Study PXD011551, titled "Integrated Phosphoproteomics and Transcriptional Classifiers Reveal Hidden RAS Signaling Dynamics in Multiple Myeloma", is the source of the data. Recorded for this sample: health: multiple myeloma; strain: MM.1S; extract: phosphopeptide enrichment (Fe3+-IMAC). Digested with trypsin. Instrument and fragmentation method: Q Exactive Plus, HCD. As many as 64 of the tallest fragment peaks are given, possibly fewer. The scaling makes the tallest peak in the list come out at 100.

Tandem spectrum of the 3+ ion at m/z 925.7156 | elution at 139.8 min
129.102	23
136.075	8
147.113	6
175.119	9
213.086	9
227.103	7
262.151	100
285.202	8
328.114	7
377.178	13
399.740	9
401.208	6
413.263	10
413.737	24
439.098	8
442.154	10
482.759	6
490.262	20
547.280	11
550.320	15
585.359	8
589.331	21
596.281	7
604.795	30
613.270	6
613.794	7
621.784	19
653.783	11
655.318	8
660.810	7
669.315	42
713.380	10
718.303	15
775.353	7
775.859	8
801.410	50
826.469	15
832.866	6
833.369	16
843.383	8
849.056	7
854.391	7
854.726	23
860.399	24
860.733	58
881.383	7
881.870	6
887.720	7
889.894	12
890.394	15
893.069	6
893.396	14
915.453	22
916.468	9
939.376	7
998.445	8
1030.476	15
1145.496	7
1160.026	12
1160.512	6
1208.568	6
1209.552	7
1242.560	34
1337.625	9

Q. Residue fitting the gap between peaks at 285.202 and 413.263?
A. A residue mass of 128.059, that of glutamine (Q), matches the observed gap of 128.061.

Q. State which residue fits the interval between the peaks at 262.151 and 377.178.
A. The interval measures 115.027 and matches aspartate (D), residue mass 115.027.

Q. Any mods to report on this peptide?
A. Yes, it has phosphorylation on S7 and phosphorylation on S8.

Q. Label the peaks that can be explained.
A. 175.119 y1; 262.151 y2; 377.178 y3; 490.262 y4; 589.331 y5; 801.410 y7; 401.208 y7^2; 915.453 y8; 1030.476 y9; 1145.496 y10; 1242.560 y11; 621.784 y11^2; 285.202 b2; 413.263 b3; 550.320 b4; 713.380 b5; 826.469 b6; 413.737 b6^2; 613.270 y11-NH3^2; 653.783 b10-H3PO4^2; 718.303 b11-H3PO4^2; 213.086 internal PD; 227.103 internal EP; 328.114 internal PDD; 442.154 internal PDDN; 136.075 Imm-Y

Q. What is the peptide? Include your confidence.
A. RKQHYLS[Phospho]S[Phospho]EDEPDDNPDVLDSR (0.99)